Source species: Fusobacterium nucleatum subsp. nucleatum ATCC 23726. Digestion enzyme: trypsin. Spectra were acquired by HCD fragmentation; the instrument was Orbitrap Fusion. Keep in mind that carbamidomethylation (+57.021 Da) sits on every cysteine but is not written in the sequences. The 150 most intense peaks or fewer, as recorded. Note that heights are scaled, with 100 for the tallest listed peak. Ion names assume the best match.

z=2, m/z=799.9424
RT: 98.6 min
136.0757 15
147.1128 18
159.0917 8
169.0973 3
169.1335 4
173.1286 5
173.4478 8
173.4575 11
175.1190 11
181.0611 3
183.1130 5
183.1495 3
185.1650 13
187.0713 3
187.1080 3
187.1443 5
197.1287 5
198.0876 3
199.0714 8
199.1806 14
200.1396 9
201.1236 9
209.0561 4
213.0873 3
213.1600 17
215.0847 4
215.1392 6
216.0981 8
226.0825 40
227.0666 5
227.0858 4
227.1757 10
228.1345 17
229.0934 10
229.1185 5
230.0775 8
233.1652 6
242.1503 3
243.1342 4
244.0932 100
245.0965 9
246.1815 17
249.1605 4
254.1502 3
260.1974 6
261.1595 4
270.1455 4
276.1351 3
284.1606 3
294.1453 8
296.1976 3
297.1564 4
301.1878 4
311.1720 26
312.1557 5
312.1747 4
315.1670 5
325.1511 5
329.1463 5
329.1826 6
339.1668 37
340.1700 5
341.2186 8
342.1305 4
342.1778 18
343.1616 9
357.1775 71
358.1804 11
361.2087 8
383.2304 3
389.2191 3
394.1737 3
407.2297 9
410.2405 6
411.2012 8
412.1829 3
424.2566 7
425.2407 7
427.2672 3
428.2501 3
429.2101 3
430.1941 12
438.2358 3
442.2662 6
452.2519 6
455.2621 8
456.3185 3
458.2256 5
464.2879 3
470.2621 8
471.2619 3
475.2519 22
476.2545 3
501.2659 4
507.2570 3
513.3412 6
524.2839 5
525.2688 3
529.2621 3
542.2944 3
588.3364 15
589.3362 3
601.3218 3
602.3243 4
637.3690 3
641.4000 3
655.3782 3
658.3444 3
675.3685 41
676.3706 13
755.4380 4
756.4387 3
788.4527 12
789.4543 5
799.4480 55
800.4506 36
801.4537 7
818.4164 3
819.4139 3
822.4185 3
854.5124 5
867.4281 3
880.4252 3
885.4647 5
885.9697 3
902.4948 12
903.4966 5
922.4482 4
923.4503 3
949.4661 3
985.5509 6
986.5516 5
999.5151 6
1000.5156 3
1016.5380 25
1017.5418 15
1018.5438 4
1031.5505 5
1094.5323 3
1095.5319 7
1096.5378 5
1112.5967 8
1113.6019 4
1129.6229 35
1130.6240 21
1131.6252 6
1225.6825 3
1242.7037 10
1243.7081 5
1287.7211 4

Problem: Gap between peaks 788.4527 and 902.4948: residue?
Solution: Delta = 114.0421; match: asparagine (N) (residue mass 114.0429).

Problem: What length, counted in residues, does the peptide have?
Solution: The peptide is 14 residues long.

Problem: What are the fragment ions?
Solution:
147.1128,y1
173.1286,internal-IS-CO
183.1130,internal-IS-H2O
199.1806,internal-LI-CO
200.1396,internal-NL-CO
201.1236,internal-IS
216.0981,a2
226.0825,b2-H2O
227.0666,b2-NH3
227.0858,b2-H2O isotope
227.1757,internal-LI
228.1345,internal-NL
229.0934,internal-NN
230.0775,internal-ND
244.0932,b2
245.0965,b2 isotope
246.1815,y2
297.1564,internal-NIS-H2O
315.1670,internal-NIS
329.1463,internal-NDV
329.1826,a3
339.1668,b3-H2O
340.1700,b3-H2O isotope
341.2186,internal-NLI
342.1778,internal-LNN
343.1616,internal-LND
357.1775,b3
358.1804,b3 isotope
361.2087,y3
428.2501,internal-NISL
429.2101,internal-NNIS
430.1941,internal-SLND
442.2662,a4
452.2519,b4-H2O
455.2621,internal-ILNN
458.2256,y4-NH3
470.2621,b4
471.2619,b4 isotope
475.2519,y4
476.2545,y4 isotope
588.3364,y5
589.3362,y5 isotope
658.3444,y6-NH3
675.3685,y6
676.3706,y6 isotope
788.4527,y7
789.4543,y7 isotope
885.4647,y8-NH3
902.4948,y8
903.4966,y8 isotope
999.5151,y9-NH3
1000.5156,y9-NH3 isotope
1016.5380,y9
1017.5418,y9 isotope
1018.5438,y9 2nd isotope
1112.5967,y10-NH3
1113.6019,y10-NH3 isotope
1129.6229,y10
1130.6240,y10 isotope
1131.6252,y10 2nd isotope
1225.6825,y11-NH3
1242.7037,y11
1243.7081,y11 isotope

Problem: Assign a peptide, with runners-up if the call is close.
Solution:
- ENLILNNISLNDVK, 99%

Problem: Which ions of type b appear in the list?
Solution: b2, b3 and b4.

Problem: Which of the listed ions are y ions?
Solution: y1, y2, y3, y4, y5, y6, y7, y8, y9, y10 and y11.